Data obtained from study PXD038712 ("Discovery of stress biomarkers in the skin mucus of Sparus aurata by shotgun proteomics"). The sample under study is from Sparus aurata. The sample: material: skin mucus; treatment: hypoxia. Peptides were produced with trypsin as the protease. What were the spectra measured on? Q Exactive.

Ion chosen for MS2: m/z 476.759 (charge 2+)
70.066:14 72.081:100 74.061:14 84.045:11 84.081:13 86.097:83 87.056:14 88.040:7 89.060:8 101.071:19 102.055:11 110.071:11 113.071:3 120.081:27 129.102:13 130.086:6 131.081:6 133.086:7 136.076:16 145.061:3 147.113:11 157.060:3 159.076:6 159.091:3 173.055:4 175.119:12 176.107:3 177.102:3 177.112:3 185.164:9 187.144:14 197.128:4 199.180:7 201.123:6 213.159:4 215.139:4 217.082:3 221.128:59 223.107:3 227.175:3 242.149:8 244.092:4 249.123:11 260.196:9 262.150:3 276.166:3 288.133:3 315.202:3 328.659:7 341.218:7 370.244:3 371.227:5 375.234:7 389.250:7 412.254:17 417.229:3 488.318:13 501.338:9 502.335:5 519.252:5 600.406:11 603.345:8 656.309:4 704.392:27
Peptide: TFTDILSR [0.98]
Modified residues: none
Explained intensity: 37%
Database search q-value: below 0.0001
Observed mass: 951.503 Da
Stretches of unproven order: T1-F2
Fragment matches:
y1: 175.119
y2: 262.150
y3: 375.234
y4: 488.318
y5: 603.345
y6: 704.392
b2: 249.123
y7-H2O 2+: 417.229
a1: 74.061
a2: 221.128
immonium L/I: 86.097
immonium D: 88.040
immonium F: 120.081